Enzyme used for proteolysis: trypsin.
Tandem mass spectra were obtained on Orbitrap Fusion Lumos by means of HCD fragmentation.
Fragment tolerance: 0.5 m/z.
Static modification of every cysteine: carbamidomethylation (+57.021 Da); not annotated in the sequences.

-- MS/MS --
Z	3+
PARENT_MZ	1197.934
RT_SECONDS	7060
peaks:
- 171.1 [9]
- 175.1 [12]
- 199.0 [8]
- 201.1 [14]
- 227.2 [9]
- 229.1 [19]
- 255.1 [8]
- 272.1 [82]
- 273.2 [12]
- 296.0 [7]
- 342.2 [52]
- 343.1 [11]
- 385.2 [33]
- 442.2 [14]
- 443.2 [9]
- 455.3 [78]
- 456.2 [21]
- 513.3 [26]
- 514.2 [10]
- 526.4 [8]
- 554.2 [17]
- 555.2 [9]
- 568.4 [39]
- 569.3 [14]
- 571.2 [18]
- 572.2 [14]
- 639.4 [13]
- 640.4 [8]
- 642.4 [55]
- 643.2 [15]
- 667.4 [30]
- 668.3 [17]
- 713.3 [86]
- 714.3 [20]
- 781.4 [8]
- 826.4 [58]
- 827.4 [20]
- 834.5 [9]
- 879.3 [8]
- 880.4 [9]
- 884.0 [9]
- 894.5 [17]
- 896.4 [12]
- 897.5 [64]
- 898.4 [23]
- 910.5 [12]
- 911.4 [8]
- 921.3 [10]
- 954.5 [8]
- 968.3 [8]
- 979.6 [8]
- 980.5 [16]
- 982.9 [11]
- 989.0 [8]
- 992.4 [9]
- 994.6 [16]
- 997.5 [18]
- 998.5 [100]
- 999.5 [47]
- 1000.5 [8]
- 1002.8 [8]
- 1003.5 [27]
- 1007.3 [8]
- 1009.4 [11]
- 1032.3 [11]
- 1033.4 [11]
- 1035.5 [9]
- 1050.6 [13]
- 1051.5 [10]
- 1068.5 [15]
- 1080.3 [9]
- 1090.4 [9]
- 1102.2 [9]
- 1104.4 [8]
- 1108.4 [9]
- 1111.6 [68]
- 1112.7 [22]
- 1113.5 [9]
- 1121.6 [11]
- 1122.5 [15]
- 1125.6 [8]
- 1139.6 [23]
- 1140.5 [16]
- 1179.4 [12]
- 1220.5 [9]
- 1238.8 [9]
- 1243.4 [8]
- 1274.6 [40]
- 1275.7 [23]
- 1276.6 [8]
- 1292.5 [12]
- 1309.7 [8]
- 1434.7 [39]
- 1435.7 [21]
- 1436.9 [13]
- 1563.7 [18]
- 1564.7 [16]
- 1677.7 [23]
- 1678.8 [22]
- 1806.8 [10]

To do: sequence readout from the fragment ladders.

Neutral mass 3590.780 Da (precursor m/z 1197.934, 3+).

With water plus a proton (19.018) as the starting point, the y ladder from the C-terminus reads:
y1 175.1: +156.1 = R
y2 272.1: +97.0 = P
y3 385.2: +113.1 = L/I
y4 513.3: +128.1 = K/Q
y5 642.4: +129.1 = E
y6 713.3: +70.9 = A
y7 826.4: +113.1 = L/I
y8 897.5: +71.1 = A
y9 998.5: +101.0 = T
y10 1111.6: +113.1 = L/I
y11 1274.6: +163.0 = Y
y12 1434.7: +160.1 = C(+57.02)
y13 1563.7: +129.0 = E
y14 1677.7: +114.0 = N
y15 1806.8: +129.1 = E
MH+ minus the last y ion: 1785.0 = a gap that this step does not resolve

The b series goes from the N-terminus, and its starting value is a proton (1.007):
b2 229.1: +228.1 = tentatively D + L/I, or E + V, or M + P, or N + N, order unknown
b3 342.2: +113.1 = L/I
b4 455.3: +113.1 = L/I
b5 568.4: +113.1 = L/I
b6 667.4: +99.0 = V
b7 781.4: +114.0 = N
b8 896.4: +115.0 = D
b9 997.5: +101.1 = T
b10 1068.5: +71.0 = A
b11 1139.6: +71.1 = A
b12 1238.8: +99.2 = V
b13 1309.7: +70.9 = A

From b 1309.7, y 1806.8 and the neutral mass: 476.3 = a gap that this step does not resolve

Partial sequence: [228.1]LLLVNDTAAVA[476.3]ENECYLTALAE(K/Q)LPR. L stands for leucine or isoleucine, which have the same mass.

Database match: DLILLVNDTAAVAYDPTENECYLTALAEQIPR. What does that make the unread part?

The gap of 228.1 is DL, calculated 228.111.
The gap of 476.3 is YDPT, calculated 476.191.
Total: 3590.781 Da calculated, 3590.780 Da from the precursor.

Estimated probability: 99%
Peaks accounted for:
998.5 y9
713.3 y6
272.1 y2
455.3 b4
1111.6 y10
897.5 y8
826.4 y7
642.4 y5
342.2 b3
999.5 y9 13C
1274.6 y11
1434.7 y12
568.4 b5
385.2 y3
667.4 b6
1003.5 y17++
513.3 y4
1139.6 b11
898.4 y8 13C
1275.7 y11 13C
1677.7 y14
1678.8 y14 13C
1112.7 y10 13C
1435.7 y12 13C
456.2 b4 13C
714.3 y6 13C
827.4 y7 13C
229.1 b2
1563.7 y13
997.5 b9
668.3 b6 13C
980.5 b9-NH3 or y9-H2O
1140.5 b11 13C
1564.7 y13 13C
1068.5 b10
643.2 y5 13C
569.3 b5 13C
201.1 a2
639.4 a6
1050.6 b10-H2O
175.1 y1
896.4 b8
1121.6 b11-H2O
514.2 y4 13C
1806.8 y15
1238.8 b12
781.4 b7
1309.7 b13
255.1 y2-NH3
979.6 b9-H2O
954.5 y16++